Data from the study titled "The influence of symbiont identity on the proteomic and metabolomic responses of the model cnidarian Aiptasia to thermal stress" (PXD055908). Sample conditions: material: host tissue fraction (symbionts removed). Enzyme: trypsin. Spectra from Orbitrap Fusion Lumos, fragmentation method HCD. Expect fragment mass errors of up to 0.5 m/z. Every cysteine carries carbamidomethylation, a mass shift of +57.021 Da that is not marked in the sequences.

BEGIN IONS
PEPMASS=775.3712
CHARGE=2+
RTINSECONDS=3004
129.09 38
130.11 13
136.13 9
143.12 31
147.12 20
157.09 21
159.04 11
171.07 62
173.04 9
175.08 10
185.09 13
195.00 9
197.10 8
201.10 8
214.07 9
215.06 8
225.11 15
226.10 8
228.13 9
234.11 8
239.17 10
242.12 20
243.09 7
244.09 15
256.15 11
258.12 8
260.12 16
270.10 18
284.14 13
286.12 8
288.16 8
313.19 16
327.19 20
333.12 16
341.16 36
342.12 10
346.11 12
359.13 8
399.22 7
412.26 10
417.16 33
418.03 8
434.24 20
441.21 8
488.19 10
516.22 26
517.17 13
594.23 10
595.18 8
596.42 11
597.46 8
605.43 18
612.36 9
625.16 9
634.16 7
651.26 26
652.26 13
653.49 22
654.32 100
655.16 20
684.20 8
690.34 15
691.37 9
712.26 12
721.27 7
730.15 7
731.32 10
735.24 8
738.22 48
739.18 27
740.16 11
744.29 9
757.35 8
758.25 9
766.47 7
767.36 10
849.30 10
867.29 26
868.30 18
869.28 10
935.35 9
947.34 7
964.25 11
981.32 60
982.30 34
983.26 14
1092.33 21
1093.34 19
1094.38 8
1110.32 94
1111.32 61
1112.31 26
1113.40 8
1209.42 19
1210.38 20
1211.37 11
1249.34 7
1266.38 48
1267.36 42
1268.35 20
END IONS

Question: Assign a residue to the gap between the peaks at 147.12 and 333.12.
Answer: The step is 186.00; tryptophan (W) has residue mass 186.08 and matches it.

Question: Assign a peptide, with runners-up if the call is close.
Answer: VAIGVENESGCTWK
ID confidence: 99%

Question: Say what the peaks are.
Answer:
147.12	y1
333.12	y2
594.23	y4
651.26	y5
738.22	y6
867.29	y7
981.32	y8
1110.32	y9
1209.42	y10
605.43	y10 2+
1266.38	y11
690.34	y12 2+
171.07	b2
284.14	b3
341.16	b4
129.09	y1-H2O
417.16	y3-NH3
634.16	y5-NH3
721.27	y6-NH3
849.30	y7-H2O
1092.33	y9-H2O
1249.34	y11-NH3
143.12	a2
256.15	a3
313.19	a4
412.26	a5
434.24	y3 or y7 2+
766.47	parent-H2O 2+
159.04	imm. W
418.03	y3-NH3 13C
652.26	y5 13C
739.18	y6 13C
868.30	y7 13C
982.30	y8 13C
1111.32	y9 13C
1267.36	y11 13C

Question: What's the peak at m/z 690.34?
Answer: It is y12 2+ at m/z 690.34: the last 12 residues (IGVENESGCTWK), charge 2+.

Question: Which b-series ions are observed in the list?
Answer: b2, b3 and b4.

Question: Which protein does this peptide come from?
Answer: Actinoporin (A0A2Z2DZ00), residues 74 to 87 (shared; other genes: 1).

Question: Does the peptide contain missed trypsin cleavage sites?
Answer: Missed sites: 0.